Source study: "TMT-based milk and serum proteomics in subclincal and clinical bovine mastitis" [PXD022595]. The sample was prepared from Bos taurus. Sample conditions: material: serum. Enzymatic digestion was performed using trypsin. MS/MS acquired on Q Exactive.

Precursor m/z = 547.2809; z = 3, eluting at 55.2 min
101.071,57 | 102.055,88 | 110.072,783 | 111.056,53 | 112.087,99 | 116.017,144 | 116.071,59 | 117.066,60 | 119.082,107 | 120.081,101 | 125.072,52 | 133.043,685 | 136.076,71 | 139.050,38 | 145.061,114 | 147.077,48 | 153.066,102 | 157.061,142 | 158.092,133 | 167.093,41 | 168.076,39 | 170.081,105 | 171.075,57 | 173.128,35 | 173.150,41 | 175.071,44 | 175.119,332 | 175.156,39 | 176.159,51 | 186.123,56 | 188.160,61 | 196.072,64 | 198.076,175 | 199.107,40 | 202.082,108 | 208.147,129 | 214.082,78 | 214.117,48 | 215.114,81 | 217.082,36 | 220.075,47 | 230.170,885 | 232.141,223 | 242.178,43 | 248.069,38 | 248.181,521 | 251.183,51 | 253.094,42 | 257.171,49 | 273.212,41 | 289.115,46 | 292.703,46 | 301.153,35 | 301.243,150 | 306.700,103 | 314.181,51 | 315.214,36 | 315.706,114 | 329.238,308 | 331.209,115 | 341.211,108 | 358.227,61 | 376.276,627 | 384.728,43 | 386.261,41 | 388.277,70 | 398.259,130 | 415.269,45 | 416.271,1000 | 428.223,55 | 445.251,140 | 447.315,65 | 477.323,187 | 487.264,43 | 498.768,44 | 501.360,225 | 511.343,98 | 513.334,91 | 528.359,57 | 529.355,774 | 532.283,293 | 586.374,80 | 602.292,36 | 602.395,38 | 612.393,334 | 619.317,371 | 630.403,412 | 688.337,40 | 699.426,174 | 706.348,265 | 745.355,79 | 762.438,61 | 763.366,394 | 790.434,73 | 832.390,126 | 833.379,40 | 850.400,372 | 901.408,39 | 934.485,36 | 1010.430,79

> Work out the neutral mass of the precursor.
The neutral mass is 1638.821 Da, from (m/z − 1.00728) × 3.

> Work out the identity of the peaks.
{"b2": 416.271, "cleaved tag": 230.170, "b3": 529.355, "imm C(cam)": 133.043, "b4": 630.403, "y8": 763.366, "y9": 850.400, "y6": 619.317, "b4-H2O": 612.393, "y1": 175.119, "b1": 329.238, "y5": 532.283, "y7": 706.348, "a3": 501.360, "y2": 232.141, "a1": 301.243, "internal SS-H2O": 157.061, "y4": 445.251, "y1-NH3": 158.092, "b2-H2O": 398.259, "y9-H2O": 832.390, "y3": 331.209, "internal SG": 145.061, "internal SN": 202.082, "imm R-NH3": 112.087, "b3-H2O": 511.343, "y2-NH3": 215.114, "y8-H2O": 745.355, "y10": 1010.430, "b5": 790.434, "a2": 388.277, "a5": 762.438, "internal SG-CO": 117.066, "internal NV-CO": 186.123, "y4-NH3": 428.223, "y3-NH3": 314.181, "internal NV": 214.117, "internal SS-CO": 147.077, "internal C[+57.0215]S-CO": 220.075, "internal SSN": 289.115, "internal SS": 175.071, "y9-NH3": 833.379, "y7-H2O": 688.337, "internal C[+57.0215]S": 248.069, "b7": 934.485, "y6-NH3": 602.292, "y6-H2O^2+": 301.153}

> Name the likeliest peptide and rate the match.
[+229.1629]-VSITC[+57.0215]SGSSSNVGR (near certain)

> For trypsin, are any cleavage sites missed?
There are none.

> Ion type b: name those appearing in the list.
b1, b2, b3, b4, b5 and b7.

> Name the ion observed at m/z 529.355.
m/z 529.355 corresponds to b3, i.e. the first 3 residues (VSI), charge 1+.

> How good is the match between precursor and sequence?
The error is +0.6 ppm, given a calculated m/z of 547.2806.